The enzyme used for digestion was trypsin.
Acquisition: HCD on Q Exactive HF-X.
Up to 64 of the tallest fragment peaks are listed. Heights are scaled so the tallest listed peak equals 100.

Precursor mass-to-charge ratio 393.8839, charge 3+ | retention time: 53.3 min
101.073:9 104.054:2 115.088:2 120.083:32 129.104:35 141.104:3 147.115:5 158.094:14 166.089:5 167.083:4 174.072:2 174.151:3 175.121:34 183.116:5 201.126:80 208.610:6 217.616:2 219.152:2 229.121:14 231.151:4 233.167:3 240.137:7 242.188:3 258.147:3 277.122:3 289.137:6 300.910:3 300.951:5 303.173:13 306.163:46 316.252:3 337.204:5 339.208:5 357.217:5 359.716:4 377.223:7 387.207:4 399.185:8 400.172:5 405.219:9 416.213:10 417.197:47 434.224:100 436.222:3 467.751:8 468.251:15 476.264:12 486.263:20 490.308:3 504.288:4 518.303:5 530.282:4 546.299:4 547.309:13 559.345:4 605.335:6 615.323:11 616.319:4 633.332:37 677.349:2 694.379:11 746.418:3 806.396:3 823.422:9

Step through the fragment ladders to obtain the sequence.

Neutral precursor mass: 1178.630 Da, from m/z 393.8839 at charge 3+.

Reading the y ions from the C-terminus, with water plus a proton (19.018) as the start:
y1 175.121: +156.103 = R
y2 306.163: +131.042 = M
y3 434.224: +128.061 = Q
y4 547.309: +113.085 = L/I
y5 694.379: +147.070 = F
y6 823.422: +129.043 = E
MH+ exceeds the last y ion by 356.22, corresponding to an open gap

Starting from a proton (1.007), the b series reads from the N-terminus:
b2 229.121: +228.114 = a gap (could be D + L/I, or E + V, in either order)
b3 357.217: +128.096 = K
b4 486.263: +129.046 = E
b5 633.332: +147.069 = F
b6 746.418: +113.086 = L/I
From the last b ion to the whole peptide (MH+, less water): 415.21 = an open gap

That gives {228.114}KEFLQMR; these steps do not settle the rest. Leu and Ile weigh the same, so both are written L.

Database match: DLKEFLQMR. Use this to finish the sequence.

228.114 Da is DL, whose residues add up to 228.111.
Its calculated mass is 1178.612 Da, and the precursor gives 1178.630.

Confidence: 0.99
Peak assignments: {"101.073": "immonium Q", "104.054": "immonium M", "120.083": "immonium F", "158.094": "y1-NH3", "175.121": "y1", "201.126": "a2", "217.616": "y3++", "229.121": "b2", "240.137": "internal KE-H2O", "242.188": "internal LK", "258.147": "internal KE", "277.122": "internal EF", "289.137": "y2-NH3", "306.163": "y2", "339.208": "b3-H2O", "357.217": "b3", "387.207": "internal KEF-H2O", "405.219": "internal KEF", "416.213": "y3-H2O", "417.197": "y3-NH3", "434.224": "y3", "467.751": "y7-NH3++", "468.251": "b4-H2O", "476.264": "y7++", "486.263": "b4", "518.303": "internal LKEF", "530.282": "y4-NH3", "547.309": "y4", "605.335": "a5", "615.323": "b5-H2O", "633.332": "b5", "677.349": "y5-NH3", "694.379": "y5", "746.418": "b6", "806.396": "y6-NH3", "823.422": "y6"}